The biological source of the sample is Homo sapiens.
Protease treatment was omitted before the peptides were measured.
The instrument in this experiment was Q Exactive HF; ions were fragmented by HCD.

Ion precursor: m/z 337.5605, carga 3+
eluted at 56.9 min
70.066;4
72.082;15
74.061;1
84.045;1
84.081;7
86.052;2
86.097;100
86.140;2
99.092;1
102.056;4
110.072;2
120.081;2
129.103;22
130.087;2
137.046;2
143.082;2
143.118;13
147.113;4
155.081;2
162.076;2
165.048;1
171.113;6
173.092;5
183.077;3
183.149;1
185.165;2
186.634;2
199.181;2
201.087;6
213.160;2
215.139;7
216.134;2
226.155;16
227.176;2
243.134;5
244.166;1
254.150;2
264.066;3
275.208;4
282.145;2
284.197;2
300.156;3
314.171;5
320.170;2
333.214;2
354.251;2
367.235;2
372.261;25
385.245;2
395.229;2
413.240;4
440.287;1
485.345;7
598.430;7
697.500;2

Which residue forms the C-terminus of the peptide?
Lysine, symbol K.

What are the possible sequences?
AEVIILPKK (confidence 99%)

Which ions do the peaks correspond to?
70.066 -> immonium P | 72.082 -> immonium V | 74.061 -> y(1)(2+) | 84.045 -> immonium E-H2O | 84.081 -> immonium K-NH3 | 86.097 -> immonium L/I | 102.056 -> immonium E | 129.103 -> y(1)-H2O | 130.087 -> y(1)-NH3 | 147.113 -> y(1) | 173.092 -> a(2) | 183.077 -> b(2)-H2O | 185.165 -> int VI-CO | 186.634 -> y(3)(2+) | 199.181 -> int II-CO | 201.087 -> b(2) | 213.160 -> int VI | 226.155 -> int PK | 227.176 -> int II | 275.208 -> y(2) | 282.145 -> b(3)-H2O | 300.156 -> b(3) | 354.251 -> y(3)-H2O | 372.261 -> y(3) | 385.245 -> a(4) | 395.229 -> b(4)-H2O | 413.240 -> b(4) | 485.345 -> y(4) | 598.430 -> y(5)

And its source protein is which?
H/ACA ribonucleoprotein complex subunit DKC1 (DKC1, O60832), residues 4 to 12.